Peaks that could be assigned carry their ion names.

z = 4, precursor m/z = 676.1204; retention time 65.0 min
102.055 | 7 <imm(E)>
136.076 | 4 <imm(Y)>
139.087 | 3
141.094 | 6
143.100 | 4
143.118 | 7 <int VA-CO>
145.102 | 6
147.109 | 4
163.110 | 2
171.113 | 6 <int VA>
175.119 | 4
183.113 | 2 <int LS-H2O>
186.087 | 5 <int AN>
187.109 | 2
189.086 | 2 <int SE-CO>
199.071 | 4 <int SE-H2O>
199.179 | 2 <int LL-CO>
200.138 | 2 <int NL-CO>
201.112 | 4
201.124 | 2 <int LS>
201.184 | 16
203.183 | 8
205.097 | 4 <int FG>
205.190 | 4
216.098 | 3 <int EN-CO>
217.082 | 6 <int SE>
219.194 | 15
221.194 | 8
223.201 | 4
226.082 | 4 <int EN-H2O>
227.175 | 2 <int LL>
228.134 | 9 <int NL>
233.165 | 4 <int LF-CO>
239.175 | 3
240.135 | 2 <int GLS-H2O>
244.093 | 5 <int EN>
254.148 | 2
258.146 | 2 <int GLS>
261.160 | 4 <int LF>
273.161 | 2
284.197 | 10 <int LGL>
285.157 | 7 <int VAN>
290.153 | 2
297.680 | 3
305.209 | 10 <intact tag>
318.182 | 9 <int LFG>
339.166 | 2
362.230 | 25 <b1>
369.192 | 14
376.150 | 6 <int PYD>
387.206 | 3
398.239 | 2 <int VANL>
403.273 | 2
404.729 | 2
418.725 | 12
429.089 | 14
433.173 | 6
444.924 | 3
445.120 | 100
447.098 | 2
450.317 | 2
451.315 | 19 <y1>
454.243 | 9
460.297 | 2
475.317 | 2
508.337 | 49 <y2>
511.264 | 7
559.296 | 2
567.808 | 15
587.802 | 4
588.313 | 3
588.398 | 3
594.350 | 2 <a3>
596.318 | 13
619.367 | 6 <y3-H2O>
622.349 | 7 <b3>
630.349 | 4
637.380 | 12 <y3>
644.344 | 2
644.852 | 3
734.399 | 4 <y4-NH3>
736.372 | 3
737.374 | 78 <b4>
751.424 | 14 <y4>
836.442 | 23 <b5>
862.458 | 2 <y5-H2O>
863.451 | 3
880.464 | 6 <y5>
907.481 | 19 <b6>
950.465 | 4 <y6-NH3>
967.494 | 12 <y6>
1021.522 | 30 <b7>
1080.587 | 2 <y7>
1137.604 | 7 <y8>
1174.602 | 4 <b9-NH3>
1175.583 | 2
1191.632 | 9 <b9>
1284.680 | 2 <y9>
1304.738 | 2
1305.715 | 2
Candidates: {"(itraq8)-GPYDVANLGLLFGLSENEGK(itraq8)": "99%"}
Error: -2.2 ppm
Share of listed intensity explained: 57%
Bond coverage: 16 of 19
Source protein: Ribonuclease P/MRP subunit p30 (Rpp30, A0A8I6AG83)
Protein positions: 234-253
Precursor neutral mass: 2700.452 Da
Order not fixed by the main ion series: P2-Y3, L8-G9

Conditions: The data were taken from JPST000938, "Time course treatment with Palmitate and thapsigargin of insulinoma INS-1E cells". Organism of origin: Rattus rattus. Protease used: trypsin. Acquisition details: instrument LTQ Orbitrap Velos, fragmentation HCD.